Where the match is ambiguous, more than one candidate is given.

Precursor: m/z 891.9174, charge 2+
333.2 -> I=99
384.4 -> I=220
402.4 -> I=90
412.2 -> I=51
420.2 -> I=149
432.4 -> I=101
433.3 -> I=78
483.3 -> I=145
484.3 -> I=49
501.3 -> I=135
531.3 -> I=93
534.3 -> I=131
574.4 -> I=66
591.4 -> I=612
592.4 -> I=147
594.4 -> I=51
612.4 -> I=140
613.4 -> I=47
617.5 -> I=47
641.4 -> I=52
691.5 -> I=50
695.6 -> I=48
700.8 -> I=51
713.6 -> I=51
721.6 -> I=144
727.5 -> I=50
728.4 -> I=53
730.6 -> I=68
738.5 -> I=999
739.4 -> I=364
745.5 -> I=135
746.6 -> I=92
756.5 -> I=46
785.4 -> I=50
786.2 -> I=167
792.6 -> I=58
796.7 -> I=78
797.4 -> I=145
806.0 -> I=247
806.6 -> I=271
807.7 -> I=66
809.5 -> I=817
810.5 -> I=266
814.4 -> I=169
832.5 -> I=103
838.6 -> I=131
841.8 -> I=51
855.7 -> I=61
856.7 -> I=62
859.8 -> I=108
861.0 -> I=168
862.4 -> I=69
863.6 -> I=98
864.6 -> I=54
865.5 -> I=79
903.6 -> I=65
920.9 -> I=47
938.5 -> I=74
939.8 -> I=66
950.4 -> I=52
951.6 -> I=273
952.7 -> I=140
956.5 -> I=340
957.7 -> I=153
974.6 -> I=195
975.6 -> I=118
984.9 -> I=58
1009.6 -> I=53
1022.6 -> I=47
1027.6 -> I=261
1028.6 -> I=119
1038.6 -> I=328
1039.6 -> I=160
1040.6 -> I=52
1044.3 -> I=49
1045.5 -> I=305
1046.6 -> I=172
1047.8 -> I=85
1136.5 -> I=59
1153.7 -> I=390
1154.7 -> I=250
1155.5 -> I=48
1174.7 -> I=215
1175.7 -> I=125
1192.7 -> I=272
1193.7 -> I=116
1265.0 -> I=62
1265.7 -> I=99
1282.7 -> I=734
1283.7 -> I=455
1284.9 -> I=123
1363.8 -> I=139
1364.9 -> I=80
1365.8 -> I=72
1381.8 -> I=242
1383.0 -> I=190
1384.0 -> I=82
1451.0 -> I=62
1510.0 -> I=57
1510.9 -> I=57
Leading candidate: TATGAVEDSAAAFGNSWK
Match confidence: 0.99
Molecular formula: C77H115N21O28; Theoretical neutral mass: 1781.8220 Da; Explained intensity: 75%; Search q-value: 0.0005; Measured neutral mass: 1781.820 Da
Labelled peaks:
333.2,y(2)
384.4,b(5)-H2O
402.4,b(5)
420.2,y(3)
483.3,b(6)-H2O
501.3,b(6)
534.3,y(4)
574.4,y(5)-NH3
591.4,y(5)
592.4,y(5) isotope
612.4,b(7)-H2O
691.5,y(13)++
727.5,b(8)-H2O
728.4,b(8)-NH3
738.5,y(6)
739.4,y(6) isotope
745.5,b(8)
806.0,y(16)++
809.5,y(7)
810.5,y(7) isotope
814.4,b(9)-H2O
832.5,b(9)
863.6,y(8)-NH3
864.6,y(8)-NH3 isotope
903.6,b(10)
951.6,y(9)
952.7,y(9) isotope
956.5,b(11)-H2O
957.7,b(11)-H2O isotope
974.6,b(11)
975.6,b(11) isotope
1027.6,b(12)-H2O
1028.6,b(12)-H2O isotope
1038.6,y(10)
1039.6,y(10) isotope
1045.5,b(12)
1046.6,b(12) isotope
1153.7,y(11)
1154.7,y(11) isotope
1174.7,b(13)-H2O
1175.7,b(13)-H2O isotope
1192.7,b(13)
1193.7,b(13) isotope
1265.7,y(12)-NH3
1282.7,y(12)
1283.7,y(12) isotope
1363.8,b(15)
1364.9,b(15) isotope
1381.8,y(13)
1383.0,y(13) isotope

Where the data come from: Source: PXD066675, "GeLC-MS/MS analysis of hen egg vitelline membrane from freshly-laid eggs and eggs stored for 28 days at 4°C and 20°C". Sample organism: Gallus gallus. Conditions of this sample: strain: Lohmann Tradition laying hens; material: egg vitelline membrane; time: 28 days storage; treatment: storage at 20 °C. Proteins were cut into peptides with trypsin. Recorded on LTQ Orbitrap Velos. Expect fragment mass errors of up to 0.5 m/z.